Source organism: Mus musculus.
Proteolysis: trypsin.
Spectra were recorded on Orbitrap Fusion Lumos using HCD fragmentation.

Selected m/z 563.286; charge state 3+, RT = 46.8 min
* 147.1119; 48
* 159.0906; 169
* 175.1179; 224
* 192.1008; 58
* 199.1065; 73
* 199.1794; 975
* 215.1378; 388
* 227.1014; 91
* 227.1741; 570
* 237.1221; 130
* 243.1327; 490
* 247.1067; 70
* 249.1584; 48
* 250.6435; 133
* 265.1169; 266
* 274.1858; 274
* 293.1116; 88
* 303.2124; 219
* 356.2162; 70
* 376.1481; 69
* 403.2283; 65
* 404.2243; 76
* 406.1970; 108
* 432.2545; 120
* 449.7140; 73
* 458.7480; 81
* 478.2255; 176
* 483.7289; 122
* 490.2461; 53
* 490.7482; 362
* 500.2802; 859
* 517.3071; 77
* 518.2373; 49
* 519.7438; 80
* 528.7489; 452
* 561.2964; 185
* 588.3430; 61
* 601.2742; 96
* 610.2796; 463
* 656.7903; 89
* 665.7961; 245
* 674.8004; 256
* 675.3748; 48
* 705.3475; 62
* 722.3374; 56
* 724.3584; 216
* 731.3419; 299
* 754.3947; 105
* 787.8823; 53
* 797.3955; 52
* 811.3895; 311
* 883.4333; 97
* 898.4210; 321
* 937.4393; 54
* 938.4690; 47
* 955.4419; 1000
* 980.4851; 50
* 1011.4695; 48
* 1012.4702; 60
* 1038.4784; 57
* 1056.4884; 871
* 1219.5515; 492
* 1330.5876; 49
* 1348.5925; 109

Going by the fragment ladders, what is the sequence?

The precursor sits at m/z 563.286 with charge 3+, so the neutral mass is 1686.836 Da.

The y ladder begins at 19.018 (water plus a proton) and is read from the C-terminus:
y1 175.1179: +156.1001 = R
y2 303.2124: +128.0945 = K
y3 432.2545: +129.0421 = E
y4 561.2964: +129.0419 = E
y5 724.3584: +163.0620 = Y
y6 811.3895: +87.0311 = S
y7 898.4210: +87.0315 = S
y8 955.4419: +57.0209 = G
y9 1056.4884: +101.0465 = T
y10 1219.5515: +163.0631 = Y
y11 1348.5925: +129.0410 = E
Whole peptide (MH+) minus the last y ion: 339.25 = residues left unassigned

What the steps support is [339.25]EYTGSSYEEKR; they leave the rest open.

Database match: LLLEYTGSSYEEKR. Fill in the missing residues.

Gap 339.25 -> LLL (339.252)
Calculated mass 1686.846 Da; observed 1686.836 Da.

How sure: firm, 99%
Peak identities:
175.12  y1+
303.21  y2+
432.25  y3+
561.30  y4+
724.36  y5+
811.39  y6+
406.20  y6++
898.42  y7+
449.71  y7++
955.44  y8+
478.23  y8++
1056.49  y9+
528.75  y9++
1219.55  y10+
610.28  y10++
1348.59  y11+
674.80  y11++
731.34  y12++
787.88  y13++
227.17  b2+
937.44  y8-H2O+
1038.48  y9-H2O+
519.74  y9-H2O++
601.27  y10-H2O++
1330.59  y11-H2O+
665.80  y11-H2O++
722.34  y12-H2O++
199.18  a2+
215.14  LE-CO internal
237.12  YT-CO internal
243.13  LE internal
247.11  YT-H2O internal
265.12  YT internal
293.11  EY internal
356.22  LLE internal